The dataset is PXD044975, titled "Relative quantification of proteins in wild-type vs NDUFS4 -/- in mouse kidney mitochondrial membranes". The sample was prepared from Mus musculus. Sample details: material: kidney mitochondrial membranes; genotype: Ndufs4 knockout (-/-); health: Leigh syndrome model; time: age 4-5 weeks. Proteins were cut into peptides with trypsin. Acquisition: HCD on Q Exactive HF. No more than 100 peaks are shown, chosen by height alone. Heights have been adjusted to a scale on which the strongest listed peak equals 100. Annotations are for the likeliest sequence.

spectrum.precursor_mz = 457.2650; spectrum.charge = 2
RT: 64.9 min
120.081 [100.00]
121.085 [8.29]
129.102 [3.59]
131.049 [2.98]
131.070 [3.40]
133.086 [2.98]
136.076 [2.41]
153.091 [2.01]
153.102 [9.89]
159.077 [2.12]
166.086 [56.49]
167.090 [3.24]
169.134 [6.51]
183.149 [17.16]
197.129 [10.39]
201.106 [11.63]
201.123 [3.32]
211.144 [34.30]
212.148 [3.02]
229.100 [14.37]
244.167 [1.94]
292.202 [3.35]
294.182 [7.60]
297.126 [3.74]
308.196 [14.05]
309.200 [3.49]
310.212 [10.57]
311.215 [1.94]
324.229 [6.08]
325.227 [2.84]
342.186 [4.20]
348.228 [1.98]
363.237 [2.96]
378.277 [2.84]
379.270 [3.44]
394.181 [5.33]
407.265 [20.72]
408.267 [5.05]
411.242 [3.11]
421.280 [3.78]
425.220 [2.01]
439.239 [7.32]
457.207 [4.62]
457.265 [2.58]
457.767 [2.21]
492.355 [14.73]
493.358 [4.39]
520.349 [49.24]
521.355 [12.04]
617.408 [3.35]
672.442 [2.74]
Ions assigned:
y2	294.18
y3	407.27
y4	520.35
b3	394.18
y1-H2O	129.10
p^2	457.27
F immonium	120.08
F immonium isotope	121.09
y3 isotope	408.27
p^2 isotope	457.77
y4 isotope	521.36
Likeliest peptide: VFM(+15.99)IIFK
Confidence: highly likely
Modified residues: oxidation on M3; Formula: C46H72N8O9S; Cleavages seen: 3 of 6; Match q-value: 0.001; Precursor neutral mass: 912.515 Da; Residues whose order the peaks leave open: V1-M3, F6-K7